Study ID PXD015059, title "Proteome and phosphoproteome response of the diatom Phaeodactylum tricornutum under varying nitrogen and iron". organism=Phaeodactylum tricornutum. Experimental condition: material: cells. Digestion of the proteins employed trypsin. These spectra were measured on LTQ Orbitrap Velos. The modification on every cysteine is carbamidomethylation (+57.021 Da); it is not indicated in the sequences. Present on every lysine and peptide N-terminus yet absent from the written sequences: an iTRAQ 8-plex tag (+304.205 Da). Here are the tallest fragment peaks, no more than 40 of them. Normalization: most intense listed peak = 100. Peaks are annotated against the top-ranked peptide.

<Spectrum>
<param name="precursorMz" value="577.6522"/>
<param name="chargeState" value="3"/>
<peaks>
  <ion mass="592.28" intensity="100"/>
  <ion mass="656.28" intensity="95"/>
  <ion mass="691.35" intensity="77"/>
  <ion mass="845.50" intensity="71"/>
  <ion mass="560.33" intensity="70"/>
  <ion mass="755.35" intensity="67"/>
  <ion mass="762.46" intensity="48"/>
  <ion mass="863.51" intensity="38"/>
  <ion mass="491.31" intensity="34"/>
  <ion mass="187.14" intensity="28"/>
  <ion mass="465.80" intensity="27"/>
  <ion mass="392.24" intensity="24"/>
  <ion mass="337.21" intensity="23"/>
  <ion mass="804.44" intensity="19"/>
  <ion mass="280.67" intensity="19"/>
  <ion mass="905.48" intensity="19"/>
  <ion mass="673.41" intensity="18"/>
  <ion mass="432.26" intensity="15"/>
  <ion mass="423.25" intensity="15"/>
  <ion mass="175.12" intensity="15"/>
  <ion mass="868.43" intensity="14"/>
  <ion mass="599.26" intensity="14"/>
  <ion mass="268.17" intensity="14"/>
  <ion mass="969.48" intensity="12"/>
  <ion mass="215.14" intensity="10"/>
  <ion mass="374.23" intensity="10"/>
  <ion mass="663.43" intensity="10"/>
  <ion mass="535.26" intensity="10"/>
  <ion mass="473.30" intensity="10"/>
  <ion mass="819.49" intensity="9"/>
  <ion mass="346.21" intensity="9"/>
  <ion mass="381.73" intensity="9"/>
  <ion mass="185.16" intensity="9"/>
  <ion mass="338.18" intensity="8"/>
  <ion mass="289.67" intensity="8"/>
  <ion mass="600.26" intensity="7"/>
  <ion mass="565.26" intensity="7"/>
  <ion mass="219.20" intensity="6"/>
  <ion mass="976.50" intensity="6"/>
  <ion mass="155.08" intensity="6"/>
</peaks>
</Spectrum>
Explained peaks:
175.12  y1
338.18  y2
599.26  y4
656.28  y5
755.35  y6
868.43  y7
969.48  y8
392.24  b1
491.31  b2
762.46  b5
863.51  b6
535.26  y4-CH4SO
592.28  y5-CH4SO
691.35  y6-CH4SO
804.44  y7-CH4SO
905.48  y8-CH4SO
473.30  b2-H2O
560.33  b3-H2O
673.41  b4-H2O
845.50  b6-H2O
187.14  internal TL-CO
215.14  internal TL
Best hit: SVSLATLVGNM(ox)YR [99%]
Modifications: oxidation on M11; Mass error: +0.5 ppm; Explained intensity: 79%; Bond coverage: 9 of 12; Protein's organism: Phaeodactylum tricornutum; Observed mass: 1729.935 Da; Residues whose order the peaks leave open: S3-A5, N10-M11